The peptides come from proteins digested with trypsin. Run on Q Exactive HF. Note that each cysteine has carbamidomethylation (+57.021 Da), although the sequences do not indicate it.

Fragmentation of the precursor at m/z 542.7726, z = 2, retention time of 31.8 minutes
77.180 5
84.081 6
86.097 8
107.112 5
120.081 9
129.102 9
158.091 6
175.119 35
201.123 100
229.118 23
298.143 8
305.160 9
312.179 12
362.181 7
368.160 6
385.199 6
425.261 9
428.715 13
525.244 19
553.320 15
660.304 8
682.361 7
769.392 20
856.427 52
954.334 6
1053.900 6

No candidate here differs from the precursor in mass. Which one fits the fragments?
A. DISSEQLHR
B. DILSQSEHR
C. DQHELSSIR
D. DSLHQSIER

DISSEQLHR, option A.

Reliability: secure
Fragment annotation:
175.119 y1
312.179 y2
425.261 y3
553.320 y4
682.361 y5
769.392 y6
385.199 y6(2+)
856.427 y7
428.715 y7(2+)
229.118 b2
158.091 y1-17
298.143 b3-18
201.123 a2
86.097 Imm-L/I